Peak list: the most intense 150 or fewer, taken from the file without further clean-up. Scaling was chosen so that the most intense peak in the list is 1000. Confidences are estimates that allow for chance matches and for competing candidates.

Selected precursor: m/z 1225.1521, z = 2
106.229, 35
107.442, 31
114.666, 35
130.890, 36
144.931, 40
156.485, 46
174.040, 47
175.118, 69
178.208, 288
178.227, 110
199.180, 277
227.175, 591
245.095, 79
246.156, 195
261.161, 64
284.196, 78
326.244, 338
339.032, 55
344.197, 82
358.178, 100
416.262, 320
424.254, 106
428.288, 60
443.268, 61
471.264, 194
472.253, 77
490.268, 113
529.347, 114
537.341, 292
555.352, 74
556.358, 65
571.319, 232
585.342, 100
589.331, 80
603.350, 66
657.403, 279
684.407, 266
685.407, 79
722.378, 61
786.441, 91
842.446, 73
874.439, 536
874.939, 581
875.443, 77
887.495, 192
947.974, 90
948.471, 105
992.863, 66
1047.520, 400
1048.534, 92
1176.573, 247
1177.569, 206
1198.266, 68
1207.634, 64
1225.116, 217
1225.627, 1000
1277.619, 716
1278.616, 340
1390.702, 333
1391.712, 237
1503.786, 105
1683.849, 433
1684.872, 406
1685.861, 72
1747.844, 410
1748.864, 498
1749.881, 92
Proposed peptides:
1. LIVAGTFPM(+15.99)LLTEC(+57.02)TEQLGLAR | confident
Modified residues: oxidation on M9 and carbamidomethylation on C14
Precursor error: +5.7 ppm
Matched intensity: 68%
Order taken from the database: A4-T6, P8-M9, G19-L20
Identified fragments:
y1 175.118
y2 246.156
y4 416.262
y5 529.347
y6 657.403
y7 786.441
y8 887.495
y9 1047.520
y10 1176.573
y11 1277.619
y12 1390.702
y13 1503.786
y15 1747.844
y15²⁺ 874.439
y16²⁺ 947.974
b2 227.175
b3 326.244
b6 555.352
y15-CH4SO²⁺ 842.446
b6-H2O 537.341
b7-H2O 684.407
a2 199.180
internal PM(+15.99) 245.095
internal IVA 284.196
internal PM(+15.99)L 358.178
internal PM(+15.99)LL 471.264
b7-H2O isotope 685.407
y15²⁺ isotope 874.939
y15²⁺ 2nd isotope 875.443
y16²⁺ isotope 948.471
y9 isotope 1048.534
y10 isotope 1177.569
y11 isotope 1278.616
y12 isotope 1391.712
y15 isotope 1748.864
y15 2nd isotope 1749.881

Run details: Experimental condition: run type: standard; material: synthetic tryptic peptide pool. These are HCD spectra acquired on Orbitrap Fusion ETD. Material: synthetic peptides.